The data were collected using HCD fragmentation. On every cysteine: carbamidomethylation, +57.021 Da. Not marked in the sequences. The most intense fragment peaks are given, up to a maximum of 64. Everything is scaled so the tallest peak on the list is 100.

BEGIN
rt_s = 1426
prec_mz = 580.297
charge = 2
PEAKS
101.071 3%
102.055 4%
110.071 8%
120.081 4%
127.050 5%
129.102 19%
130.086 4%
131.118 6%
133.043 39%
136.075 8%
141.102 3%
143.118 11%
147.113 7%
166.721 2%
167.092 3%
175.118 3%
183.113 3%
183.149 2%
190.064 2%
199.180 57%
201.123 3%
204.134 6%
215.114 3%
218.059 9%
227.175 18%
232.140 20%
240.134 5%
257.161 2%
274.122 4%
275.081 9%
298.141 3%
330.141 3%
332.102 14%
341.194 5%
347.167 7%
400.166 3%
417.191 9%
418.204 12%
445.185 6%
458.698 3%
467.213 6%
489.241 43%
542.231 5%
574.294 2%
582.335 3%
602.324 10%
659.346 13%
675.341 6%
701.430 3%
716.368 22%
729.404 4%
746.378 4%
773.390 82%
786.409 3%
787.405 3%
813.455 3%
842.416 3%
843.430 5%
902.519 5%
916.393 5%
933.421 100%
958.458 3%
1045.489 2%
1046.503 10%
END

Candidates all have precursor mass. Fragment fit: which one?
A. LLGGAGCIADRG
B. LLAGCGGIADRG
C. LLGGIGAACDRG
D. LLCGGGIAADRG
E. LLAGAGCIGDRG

Choice D, LLCGGGIAADRG.

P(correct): 0.99
Matched peaks: 133.043 -> C(cam) immonium; 190.064 -> internal-CG-CO; 199.180 -> a(2); 215.114 -> y(2)-NH3; 218.059 -> internal-CG; 227.175 -> b(2); 232.140 -> y(2); 274.122 -> internal-LC; 275.081 -> internal-CGG; 330.141 -> y(3)-NH3; 332.102 -> internal-CGGG; 347.167 -> y(3); 418.204 -> y(4); 458.698 -> y(10)-NH3++; 467.213 -> y(10)++; 489.241 -> y(5); 602.324 -> y(6); 659.346 -> y(7); 716.368 -> y(8); 773.390 -> y(9); 916.393 -> y(10)-NH3; 933.421 -> y(10); 1046.503 -> y(11)